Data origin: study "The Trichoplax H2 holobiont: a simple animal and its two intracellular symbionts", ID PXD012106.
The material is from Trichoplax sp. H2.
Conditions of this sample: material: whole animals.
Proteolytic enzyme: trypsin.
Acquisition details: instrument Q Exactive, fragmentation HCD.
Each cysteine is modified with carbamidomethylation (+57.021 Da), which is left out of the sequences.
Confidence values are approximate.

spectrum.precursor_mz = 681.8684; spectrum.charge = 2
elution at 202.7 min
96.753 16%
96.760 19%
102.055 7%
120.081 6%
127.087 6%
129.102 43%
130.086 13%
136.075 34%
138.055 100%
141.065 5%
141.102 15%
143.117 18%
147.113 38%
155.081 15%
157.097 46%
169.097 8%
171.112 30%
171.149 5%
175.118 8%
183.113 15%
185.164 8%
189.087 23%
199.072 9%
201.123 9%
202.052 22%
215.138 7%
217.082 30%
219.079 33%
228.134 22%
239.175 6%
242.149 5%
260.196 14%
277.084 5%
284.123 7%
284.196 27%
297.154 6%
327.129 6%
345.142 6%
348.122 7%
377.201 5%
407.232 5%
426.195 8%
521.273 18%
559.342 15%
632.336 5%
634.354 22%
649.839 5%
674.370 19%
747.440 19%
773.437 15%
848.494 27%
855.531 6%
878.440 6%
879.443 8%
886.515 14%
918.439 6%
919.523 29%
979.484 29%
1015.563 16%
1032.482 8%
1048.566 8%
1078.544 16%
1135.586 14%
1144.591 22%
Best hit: VGASEATLLNM[Oxidation]LK
Certainty: 0.99
Molecular formula: C58H103N15O20S
Mass error: -0.2 ppm
Measured neutral mass: 1361.722 Da
Residues whose order the peaks leave open: none
Identified fragments: 102.055 imm E, 129.102 a2+, 130.086 y1-NH3+, 147.113 y1+, 157.097 b2+, 228.134 b3+, 260.196 y2+, 297.154 b4-H2O+, 345.142 internal GASE, 407.232 y3+, 426.195 b5-H2O+, 521.273 y4+, 632.336 y12++, 634.354 y5+, 747.440 y6+, 848.494 y7+, 855.531 y8-CH4SO+, 919.523 y8+, 1048.566 y9+, 1135.586 y10+